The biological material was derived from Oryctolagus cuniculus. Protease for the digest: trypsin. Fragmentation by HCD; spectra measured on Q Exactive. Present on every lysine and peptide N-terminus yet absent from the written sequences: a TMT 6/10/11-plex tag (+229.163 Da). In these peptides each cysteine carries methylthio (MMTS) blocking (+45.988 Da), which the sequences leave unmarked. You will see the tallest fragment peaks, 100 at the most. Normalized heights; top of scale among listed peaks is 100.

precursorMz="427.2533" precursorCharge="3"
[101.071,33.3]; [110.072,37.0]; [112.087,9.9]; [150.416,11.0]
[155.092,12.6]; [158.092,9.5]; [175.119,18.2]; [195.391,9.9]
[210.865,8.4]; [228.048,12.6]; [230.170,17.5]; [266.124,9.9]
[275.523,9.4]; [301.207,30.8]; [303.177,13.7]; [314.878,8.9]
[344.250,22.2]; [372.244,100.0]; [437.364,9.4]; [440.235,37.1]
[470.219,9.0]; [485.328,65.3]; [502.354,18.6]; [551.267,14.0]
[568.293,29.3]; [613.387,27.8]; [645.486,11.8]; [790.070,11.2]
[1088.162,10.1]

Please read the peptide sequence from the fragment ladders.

Precursor at m/z 427.2533 and 3+, hence neutral mass 1278.738 Da.

Starting from water plus a proton (19.018), the y series reads from the C-terminus:
y1 175.119: +156.101 = R
y2 303.177: +128.058 = Q
y3 440.235: +137.058 = H
y4 568.293: +128.058 = Q
Taking the last y ion from MH+ leaves 711.45 = an unassigned stretch

The b-ion series, read from the N-terminus, with a start of 1.007 (one proton):
b1 301.207: +300.200 = A with the terminal +229.16
b2 372.244: +71.037 = A
b3 485.328: +113.084 = L/I
b4 613.387: +128.059 = Q

The complement of y 568.293 lies 99.07 from b 613.387: V

The sequence assigned to this spectrum is AALQVQHQR, and its computed mass is 1278.736 Da. Note that the steps do not separate L from I.

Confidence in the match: 99%
Peak annotations: 372.24 = b2; 485.33 = b3; 440.24 = y3; 110.07 = immonium H; 101.07 = immonium Q; 301.21 = b1; 568.29 = y4; 613.39 = b4; 344.25 = a2; 175.12 = y1; 230.17 = tag ion; 551.27 = y4-17; 303.18 = y2; 112.09 = immonium R-17; 266.12 = internal QH; 158.09 = y1-17